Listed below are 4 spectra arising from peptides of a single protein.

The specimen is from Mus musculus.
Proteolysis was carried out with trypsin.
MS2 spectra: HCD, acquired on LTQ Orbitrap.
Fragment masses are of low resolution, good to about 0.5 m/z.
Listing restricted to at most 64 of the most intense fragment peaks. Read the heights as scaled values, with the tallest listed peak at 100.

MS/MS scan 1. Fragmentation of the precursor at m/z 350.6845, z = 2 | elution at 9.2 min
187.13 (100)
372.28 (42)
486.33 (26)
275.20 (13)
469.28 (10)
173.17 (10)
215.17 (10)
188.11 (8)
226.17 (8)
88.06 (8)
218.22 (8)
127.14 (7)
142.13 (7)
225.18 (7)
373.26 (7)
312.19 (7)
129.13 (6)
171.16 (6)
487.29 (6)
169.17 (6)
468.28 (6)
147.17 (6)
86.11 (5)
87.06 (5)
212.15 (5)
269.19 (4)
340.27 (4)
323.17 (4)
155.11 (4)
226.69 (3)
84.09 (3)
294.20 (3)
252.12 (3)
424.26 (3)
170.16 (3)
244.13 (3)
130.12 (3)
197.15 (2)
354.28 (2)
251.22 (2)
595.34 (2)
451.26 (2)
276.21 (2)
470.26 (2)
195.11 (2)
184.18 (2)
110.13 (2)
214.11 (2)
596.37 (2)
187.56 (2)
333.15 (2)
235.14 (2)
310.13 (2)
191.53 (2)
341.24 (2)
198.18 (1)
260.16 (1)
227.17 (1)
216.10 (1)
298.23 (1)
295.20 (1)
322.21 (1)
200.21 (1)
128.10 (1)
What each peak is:
| m/z | ion |
|---|---|
| 147.17 | y1 +K |
| 218.22 | y2 +A |
| 275.20 | y3 +G |
| 372.28 | y4 +P |
| 486.33 | y5 +N |
| 215.17 | b2 +DV |
| 129.13 | y1-H2O |
| 354.28 | y4-H2O |
| 468.28 | y5-H2O |
| 469.28 | y5-NH3 |
| 197.15 | b2-H2O |
| 312.19 | b3-NH3 |
| 88.06 | a1 |
| 187.13 | a2 |
| 373.26 | y4 13C |
| 470.26 | y5-NH3 13C |
| 487.29 | y5 13C |
Assignment: DVNPGAK
Estimated probability: 98%

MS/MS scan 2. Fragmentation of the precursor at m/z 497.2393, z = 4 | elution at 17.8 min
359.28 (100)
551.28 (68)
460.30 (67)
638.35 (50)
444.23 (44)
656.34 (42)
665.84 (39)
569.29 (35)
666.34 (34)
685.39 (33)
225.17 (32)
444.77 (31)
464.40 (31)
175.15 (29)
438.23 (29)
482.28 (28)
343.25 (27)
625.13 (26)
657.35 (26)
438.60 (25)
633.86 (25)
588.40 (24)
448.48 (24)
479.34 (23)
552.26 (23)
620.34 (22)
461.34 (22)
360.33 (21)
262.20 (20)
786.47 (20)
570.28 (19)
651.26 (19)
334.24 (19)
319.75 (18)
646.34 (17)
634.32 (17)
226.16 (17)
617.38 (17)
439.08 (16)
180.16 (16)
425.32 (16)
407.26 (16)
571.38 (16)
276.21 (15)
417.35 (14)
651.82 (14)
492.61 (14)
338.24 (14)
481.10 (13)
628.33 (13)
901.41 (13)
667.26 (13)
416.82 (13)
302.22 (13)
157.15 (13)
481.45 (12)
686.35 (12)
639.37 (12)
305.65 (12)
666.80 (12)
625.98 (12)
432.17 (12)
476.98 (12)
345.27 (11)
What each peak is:
| m/z | ion |
|---|---|
| 175.15 | y1 +R |
| 262.20 | y2 +S |
| 359.28 | y3 +P |
| 180.16 | y3++ |
| 460.30 | y4 +T |
| 588.40 | y5 +Q |
| 685.39 | y6 +P |
| 786.47 | y7 +T |
| 901.41 | y8 +D |
| 665.84 | y12++ |
| 444.23 | y12+++ |
| 225.17 | b2 +HS |
| 338.24 | b3 +L |
| 425.32 | b4 +S |
| 482.28 | b5 +G |
| 569.29 | b6 +S |
| 656.34 | b7 +S |
| 479.34 | b10++ +PGM(ox) |
| 651.26 | b13++ +KDT |
| 157.15 | y1-H2O |
| 407.26 | b4-H2O |
| 551.28 | b6-H2O |
| 638.35 | b7-H2O |
| 628.33 | a7 |
| 360.33 | y3 13C |
| 461.34 | y4 13C |
| 552.26 | b6-H2O 13C |
| 639.37 | b7-H2O 13C |
| 686.35 | y6 13C |
Assignment: HSLSGSSPGM(ox)KDTPQTPSR
Estimated probability: 99%

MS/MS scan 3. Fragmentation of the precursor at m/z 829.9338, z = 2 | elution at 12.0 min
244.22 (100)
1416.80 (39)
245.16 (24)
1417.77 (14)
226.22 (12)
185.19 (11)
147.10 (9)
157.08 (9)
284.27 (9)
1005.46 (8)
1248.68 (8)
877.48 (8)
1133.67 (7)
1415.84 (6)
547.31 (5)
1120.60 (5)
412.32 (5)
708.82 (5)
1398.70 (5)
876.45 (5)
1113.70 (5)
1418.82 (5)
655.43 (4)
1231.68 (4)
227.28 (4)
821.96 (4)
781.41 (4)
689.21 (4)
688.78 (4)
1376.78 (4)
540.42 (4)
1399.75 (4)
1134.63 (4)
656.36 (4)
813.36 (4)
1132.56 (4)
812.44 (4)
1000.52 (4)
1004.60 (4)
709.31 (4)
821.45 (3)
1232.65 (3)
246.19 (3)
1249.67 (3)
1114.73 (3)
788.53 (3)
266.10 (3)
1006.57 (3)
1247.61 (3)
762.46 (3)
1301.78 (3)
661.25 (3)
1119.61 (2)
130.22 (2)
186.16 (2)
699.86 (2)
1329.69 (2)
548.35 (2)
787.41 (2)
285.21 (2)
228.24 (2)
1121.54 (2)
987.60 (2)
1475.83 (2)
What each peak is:
| m/z | ion |
|---|---|
| 147.10 | y1 +K |
| 244.22 | y2 +P |
| 547.31 | y5 +STD |
| 876.45 | y8 +SEI |
| 1004.60 | y9 +K |
| 1119.61 | y10 +D |
| 1247.61 | y11 +Q |
| 185.19 | b2 +SP |
| 284.27 | b3 +V |
| 412.32 | b4 +K |
| 540.42 | b5 +Q |
| 655.43 | b6 +D |
| 1415.84 | b13 |
| 130.22 | y1-NH3 |
| 226.22 | y2-H2O |
| 987.60 | y9-NH3 |
| 1398.70 | b13-NH3 |
| 157.08 | a2 |
| 548.35 | y5 13C |
| 1399.75 | b13-NH3 13C |
Assignment: SPVKQDKSEISTDPK
Estimated probability: 99%

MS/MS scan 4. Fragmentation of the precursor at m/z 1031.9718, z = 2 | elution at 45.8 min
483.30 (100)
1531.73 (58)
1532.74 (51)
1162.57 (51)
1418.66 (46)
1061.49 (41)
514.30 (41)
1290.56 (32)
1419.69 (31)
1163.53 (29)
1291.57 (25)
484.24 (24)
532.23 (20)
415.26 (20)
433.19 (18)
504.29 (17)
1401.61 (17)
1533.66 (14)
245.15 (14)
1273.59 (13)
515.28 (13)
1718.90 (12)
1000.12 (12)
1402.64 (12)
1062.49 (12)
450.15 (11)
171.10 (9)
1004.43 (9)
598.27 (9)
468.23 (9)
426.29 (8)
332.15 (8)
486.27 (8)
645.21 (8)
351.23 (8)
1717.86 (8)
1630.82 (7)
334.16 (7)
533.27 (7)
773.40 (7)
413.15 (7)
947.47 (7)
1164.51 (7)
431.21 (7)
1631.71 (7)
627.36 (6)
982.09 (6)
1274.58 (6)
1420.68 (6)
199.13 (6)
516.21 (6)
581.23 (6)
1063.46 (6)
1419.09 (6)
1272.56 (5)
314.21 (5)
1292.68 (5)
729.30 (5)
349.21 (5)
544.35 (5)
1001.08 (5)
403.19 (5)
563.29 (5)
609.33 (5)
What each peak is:
| m/z | ion |
|---|---|
| 426.29 | y4 |
| 483.30 | y5 +G |
| 598.27 | y6 +D |
| 729.30 | y7 +M |
| 947.47 | y9 +SM |
| 1004.43 | y10 +G |
| 1061.49 | y11 +G |
| 1162.57 | y12 +T |
| 1290.56 | y13 +Q |
| 1418.66 | y14 +Q |
| 1531.73 | y15 +L |
| 1630.82 | y16 +V |
| 1717.86 | y17 +S |
| 199.13 | b2 +TP |
| 433.19 | b4 +M(ox)S |
| 532.23 | b5 +V |
| 645.21 | b6 +L |
| 773.40 | b7 +Q |
| 581.23 | y6-NH3 |
| 1272.56 | y13-H2O |
| 1273.59 | y13-NH3 |
| 1401.61 | y14-NH3 |
| 415.26 | b4-H2O |
| 514.30 | b5-H2O |
| 627.36 | b6-H2O |
| 171.10 | a2 |
| 504.29 | a5 |
| 484.24 | y5 13C |
| 515.28 | b5-H2O 13C |
| 533.27 | b5 13C |
| 1062.49 | y11 13C |
| 1163.53 | y12 13C |
| 1274.58 | y13-NH3 13C |
| 1291.57 | y13 13C |
| 1402.64 | y14-NH3 13C |
| 1532.74 | y15 13C |
| 1631.71 | y16 13C |
Assignment: TPM(ox)SVLQQTGGSMMDGPGPR
Estimated probability: 99%

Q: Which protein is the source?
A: Serine/arginine repetitive matrix protein 2 (Srrm2, Q8BTI8).